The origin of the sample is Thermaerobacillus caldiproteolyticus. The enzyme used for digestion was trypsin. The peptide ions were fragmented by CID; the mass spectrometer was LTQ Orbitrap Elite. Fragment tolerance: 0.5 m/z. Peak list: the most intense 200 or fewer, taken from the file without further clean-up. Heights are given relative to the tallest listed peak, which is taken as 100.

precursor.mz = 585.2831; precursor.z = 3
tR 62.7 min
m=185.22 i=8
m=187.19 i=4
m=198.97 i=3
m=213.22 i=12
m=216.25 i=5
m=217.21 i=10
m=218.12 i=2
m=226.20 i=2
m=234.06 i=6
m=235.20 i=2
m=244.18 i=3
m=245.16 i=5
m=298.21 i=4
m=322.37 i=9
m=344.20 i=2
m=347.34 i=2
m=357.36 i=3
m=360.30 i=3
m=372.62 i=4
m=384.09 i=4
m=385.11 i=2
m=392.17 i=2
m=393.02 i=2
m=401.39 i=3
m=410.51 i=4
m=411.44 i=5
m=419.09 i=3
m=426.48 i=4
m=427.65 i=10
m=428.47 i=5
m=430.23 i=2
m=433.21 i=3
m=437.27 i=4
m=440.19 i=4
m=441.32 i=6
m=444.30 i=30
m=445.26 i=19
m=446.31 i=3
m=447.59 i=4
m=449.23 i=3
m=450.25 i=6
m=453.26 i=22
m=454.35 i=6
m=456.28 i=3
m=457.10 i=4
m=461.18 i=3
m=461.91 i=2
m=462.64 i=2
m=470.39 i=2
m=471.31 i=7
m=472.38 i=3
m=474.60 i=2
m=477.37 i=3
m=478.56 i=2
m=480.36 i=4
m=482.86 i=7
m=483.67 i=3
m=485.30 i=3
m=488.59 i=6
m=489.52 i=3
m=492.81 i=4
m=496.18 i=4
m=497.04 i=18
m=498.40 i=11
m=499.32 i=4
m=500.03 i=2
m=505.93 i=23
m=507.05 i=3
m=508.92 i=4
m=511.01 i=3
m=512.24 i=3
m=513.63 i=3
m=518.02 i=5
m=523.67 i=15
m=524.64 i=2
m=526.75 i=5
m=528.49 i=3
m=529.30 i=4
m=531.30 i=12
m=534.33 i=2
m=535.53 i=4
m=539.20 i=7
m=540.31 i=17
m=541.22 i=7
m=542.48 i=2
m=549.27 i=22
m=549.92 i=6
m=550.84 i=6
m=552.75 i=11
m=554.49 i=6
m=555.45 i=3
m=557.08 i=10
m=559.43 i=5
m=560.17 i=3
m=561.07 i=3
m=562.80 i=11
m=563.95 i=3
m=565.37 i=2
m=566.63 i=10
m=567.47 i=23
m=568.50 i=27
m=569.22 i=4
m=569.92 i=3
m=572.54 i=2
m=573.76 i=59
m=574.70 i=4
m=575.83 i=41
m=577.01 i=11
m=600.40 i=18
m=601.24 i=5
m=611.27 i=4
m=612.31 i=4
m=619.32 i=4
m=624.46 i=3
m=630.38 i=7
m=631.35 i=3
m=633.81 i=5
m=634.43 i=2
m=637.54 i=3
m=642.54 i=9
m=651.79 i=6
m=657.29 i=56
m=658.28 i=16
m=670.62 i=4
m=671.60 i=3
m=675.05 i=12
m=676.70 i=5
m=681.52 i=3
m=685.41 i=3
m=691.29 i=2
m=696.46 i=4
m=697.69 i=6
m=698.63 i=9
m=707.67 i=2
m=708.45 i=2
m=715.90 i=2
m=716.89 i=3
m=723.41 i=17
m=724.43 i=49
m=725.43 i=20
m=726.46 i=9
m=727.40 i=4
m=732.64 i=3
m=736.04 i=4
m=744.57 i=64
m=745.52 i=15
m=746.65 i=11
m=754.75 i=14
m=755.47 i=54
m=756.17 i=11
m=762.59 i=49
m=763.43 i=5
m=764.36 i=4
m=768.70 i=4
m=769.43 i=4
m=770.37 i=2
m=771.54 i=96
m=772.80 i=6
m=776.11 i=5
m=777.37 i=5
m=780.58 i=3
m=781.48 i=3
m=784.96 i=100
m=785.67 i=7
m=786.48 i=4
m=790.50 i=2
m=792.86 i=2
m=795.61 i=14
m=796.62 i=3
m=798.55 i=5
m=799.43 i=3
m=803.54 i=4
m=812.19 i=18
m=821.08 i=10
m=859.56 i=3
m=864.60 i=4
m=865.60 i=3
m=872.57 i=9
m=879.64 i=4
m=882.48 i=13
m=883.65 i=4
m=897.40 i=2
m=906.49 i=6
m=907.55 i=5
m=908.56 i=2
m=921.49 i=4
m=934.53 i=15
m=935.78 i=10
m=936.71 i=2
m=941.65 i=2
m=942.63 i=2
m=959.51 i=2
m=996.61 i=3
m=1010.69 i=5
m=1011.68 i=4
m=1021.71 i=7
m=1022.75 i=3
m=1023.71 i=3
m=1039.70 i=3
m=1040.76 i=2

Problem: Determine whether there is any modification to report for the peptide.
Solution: No reportable modification.

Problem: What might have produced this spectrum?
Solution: IVATHSDASQSGFMFR (prob. 99%)

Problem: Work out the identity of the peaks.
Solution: y14++ = 771.54 | y6+ = 744.57 | y5+ = 657.29 | y14-H2O++ = 762.59 | b7+ = 724.43 | b10++ = 505.93 | y3+ = 453.26 | b11++ = 549.27 | b7+ iso1 = 725.43 | b10-H2O++ = 497.04 | y4+ = 600.40 | b11-H2O++ = 540.31 | y5+ iso1 = 658.28 | y6+ iso1 = 745.52 | b9+ = 882.48 | b2+ = 213.22 | y15++ = 821.08 | y7+ = 872.57 | y2+ = 322.37 | b13-H2O++ = 642.54 | a2+ = 185.22 | y3+ iso1 = 454.35 | y4+ iso1 = 601.24 | b9+ iso1 = 883.65 | y8+ = 959.51

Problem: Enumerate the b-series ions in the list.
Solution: b2, b7, b9, b10 and b11.